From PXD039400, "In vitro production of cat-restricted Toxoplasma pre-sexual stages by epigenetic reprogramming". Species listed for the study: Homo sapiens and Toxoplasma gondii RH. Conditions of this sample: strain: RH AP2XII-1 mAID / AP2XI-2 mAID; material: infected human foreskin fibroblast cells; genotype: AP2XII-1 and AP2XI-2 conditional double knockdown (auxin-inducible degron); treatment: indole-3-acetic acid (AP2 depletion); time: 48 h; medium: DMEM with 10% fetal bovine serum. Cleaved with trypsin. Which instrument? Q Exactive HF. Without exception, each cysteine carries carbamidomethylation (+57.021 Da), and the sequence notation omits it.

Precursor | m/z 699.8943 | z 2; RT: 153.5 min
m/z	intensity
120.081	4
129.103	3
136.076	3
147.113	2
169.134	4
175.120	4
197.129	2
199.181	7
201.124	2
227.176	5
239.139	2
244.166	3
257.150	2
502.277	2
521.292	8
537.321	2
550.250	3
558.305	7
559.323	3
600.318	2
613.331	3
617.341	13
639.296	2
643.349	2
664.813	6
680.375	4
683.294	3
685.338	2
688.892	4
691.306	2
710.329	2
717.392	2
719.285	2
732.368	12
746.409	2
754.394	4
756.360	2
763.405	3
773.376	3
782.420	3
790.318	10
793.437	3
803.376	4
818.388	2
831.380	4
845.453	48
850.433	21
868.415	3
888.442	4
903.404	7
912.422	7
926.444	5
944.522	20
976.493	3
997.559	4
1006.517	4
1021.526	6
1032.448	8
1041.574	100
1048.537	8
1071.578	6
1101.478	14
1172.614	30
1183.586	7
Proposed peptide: LIMPVLDNQISR [near certain, 99%]
Modifications: none | Monoisotopic mass: 1397.7701 Da | Mass error: +2.8 ppm | Intensity explained: 55% | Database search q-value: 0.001 | Cleavage: one end was not made by the enzyme | Stretches of unproven order: N8-S11
Fragment ions: 1041.574 (y9), 845.453 (y7), 1172.614 (y10), 944.522 (y8), 617.341 (y5), 732.368 (y6), 521.292 (y9^2), 199.181 (a2), 227.176 (b2), 175.120 (y1), 169.134 (internal PV-28), 600.318 (y5-17), 643.349 (y11^2), 197.129 (internal PV), 201.124 (internal IS)